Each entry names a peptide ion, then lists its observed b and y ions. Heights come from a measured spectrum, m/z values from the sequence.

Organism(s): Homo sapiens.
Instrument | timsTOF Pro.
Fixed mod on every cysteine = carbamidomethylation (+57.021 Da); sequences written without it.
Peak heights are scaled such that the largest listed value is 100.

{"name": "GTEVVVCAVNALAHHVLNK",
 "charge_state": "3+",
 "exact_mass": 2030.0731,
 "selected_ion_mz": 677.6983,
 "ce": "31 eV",
 "MZ": [288.119, 374.240, 387.187, 473.308, 486.256, 585.324, 608.352, 610.367, 643.870, 723.885, 747.426, 773.420, 818.463, 822.954, 829.428, 872.488, 931.547, 937.009, 1002.584, 1116.627, 1215.696],
 "int": [100, 38, 57, 24, 51, 22, 87, 33, 58, 96, 23, 81, 24, 76, 29, 40, 56, 50, 33, 24, 37],
 "ann": ["b3", "y3", "b4", "y4", "b5", "b6", "y11^2", "y5", "y12^2", "y13^2", "y6", "y14^2", "y7", "y15^2", "b16^2", "y16^2", "y8", "y17^2", "y9", "y10", "y11"]}

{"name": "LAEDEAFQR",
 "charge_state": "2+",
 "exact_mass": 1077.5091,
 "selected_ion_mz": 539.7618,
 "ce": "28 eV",
 "MZ": [303.178, 314.171, 429.198, 450.246, 521.283, 558.241, 650.326, 765.353, 894.395, 965.432],
 "int": [77, 13, 25, 77, 68, 57, 51, 100, 43, 64],
 "ann": ["y2", "b3", "b4", "y3", "y4", "b5", "y5", "y6", "y7", "y8"]}

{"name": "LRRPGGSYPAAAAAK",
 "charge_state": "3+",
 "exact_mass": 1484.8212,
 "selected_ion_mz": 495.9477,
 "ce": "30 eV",
 "MZ": [218.150, 270.192, 300.179, 362.714, 426.294, 431.261, 444.246, 492.772, 502.298, 528.291, 563.809, 599.328, 599.351, 634.847, 670.365, 762.414, 887.485, 906.468, 984.537],
 "int": [20, 17, 26, 32, 10, 8, 37, 22, 4, 40, 100, 26, 20, 71, 13, 21, 9, 18, 9],
 "ann": ["y2", "b2", "y7^2", "b7^2", "b3", "y5", "b8^2", "b9^2", "y6", "b10^2", "b11^2", "b12^2", "y7", "b13^2", "b14^2", "y8", "b8", "y10", "b9"]}

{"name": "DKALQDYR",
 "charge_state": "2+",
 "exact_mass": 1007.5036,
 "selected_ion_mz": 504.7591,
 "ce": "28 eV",
 "MZ": [315.166, 338.182, 428.250, 453.209, 556.309, 581.268, 671.336, 694.352, 765.389],
 "int": [21, 47, 48, 37, 17, 60, 31, 54, 100],
 "ann": ["b3", "y2", "b4", "y3", "b5", "y4", "b6", "y5", "y6"]}

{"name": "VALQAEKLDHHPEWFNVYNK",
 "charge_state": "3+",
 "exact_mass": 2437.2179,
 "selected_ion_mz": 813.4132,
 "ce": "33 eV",
 "MZ": [427.261, 621.833, 735.849, 968.541, 1013.992, 1078.021, 1089.542, 1105.600, 1196.573],
 "int": [41, 100, 95, 38, 41, 18, 34, 87, 36],
 "ann": ["b8^2", "b11^2", "y11^2", "b9", "y16^2", "y17^2", "b18^2", "b10", "y9"]}

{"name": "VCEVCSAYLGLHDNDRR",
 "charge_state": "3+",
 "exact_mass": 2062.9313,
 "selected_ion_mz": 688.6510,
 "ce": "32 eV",
 "MZ": [260.106, 331.220, 389.149, 463.234, 488.217, 491.744, 548.286, 560.290, 629.818, 665.337, 708.853, 788.868, 812.376, 838.402, 902.923, 982.481, 982.939, 1082.464],
 "int": [26, 31, 54, 86, 48, 43, 58, 100, 24, 33, 81, 38, 27, 99, 95, 22, 75, 6],
 "ann": ["b2", "y2", "b3", "y7^2", "b4", "y8^2", "y9^2", "y4", "y10^2", "y11^2", "y12^2", "y13^2", "y6", "y14^2", "y15^2", "y8", "y16^2", "b9"]}

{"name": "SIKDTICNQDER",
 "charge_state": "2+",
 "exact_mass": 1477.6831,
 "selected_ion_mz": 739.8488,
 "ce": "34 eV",
 "MZ": [304.162, 444.245, 545.293, 547.247, 658.377, 661.290, 818.408, 821.321, 934.405, 1035.452, 1150.479, 1175.536, 1278.574],
 "int": [70, 59, 61, 100, 93, 75, 52, 75, 80, 80, 61, 16, 80],
 "ann": ["y2", "b4", "b5", "y4", "b6", "y5", "b7", "y6", "y7", "y8", "y9", "b10", "y10"]}